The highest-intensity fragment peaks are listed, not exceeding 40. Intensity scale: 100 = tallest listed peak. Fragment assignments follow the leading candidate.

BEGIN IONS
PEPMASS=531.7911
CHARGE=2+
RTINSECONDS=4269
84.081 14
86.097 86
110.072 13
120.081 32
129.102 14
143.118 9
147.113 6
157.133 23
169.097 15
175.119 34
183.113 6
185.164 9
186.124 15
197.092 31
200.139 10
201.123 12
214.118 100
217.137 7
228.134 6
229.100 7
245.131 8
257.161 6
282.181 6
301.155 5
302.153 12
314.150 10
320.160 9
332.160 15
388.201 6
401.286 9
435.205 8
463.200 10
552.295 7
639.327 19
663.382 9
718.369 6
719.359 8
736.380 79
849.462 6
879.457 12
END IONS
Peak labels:
ion	m/z
b2	214.12
L/I immonium	86.10
y6	736.38
y1	175.12
F immonium	120.08
b2-NH3	197.09
y5	639.33
internal PSF	332.16
a2	186.12
internal PSF-H2O	314.15
internal NI-CO	200.14
internal PSFM	463.20
y6-NH3	719.36
y4	552.30
y2-NH3	257.16
y3-NH3	388.20
internal NI	228.13
y7	849.46
y6-H2O	718.37
Likeliest peptide: VNIPSFMVR
Certainty: 99%
Mods: none; Molecular formula: C48H79N13O12S; Calculated mass: 1061.5692 Da; Mass error: -1.4 ppm; Explained intensity: 69%; Backbone bonds with an ion: 5 of 8; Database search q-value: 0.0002; Cleavage: one end was not made by the enzyme; Order not shown by the fragments: V1-N2, F6-V8

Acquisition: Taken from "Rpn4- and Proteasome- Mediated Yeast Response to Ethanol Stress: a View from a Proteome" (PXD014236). The biological material was derived from Saccharomyces cerevisiae. Proteolytic enzyme: trypsin. Mass spectrometer used: Q Exactive HF.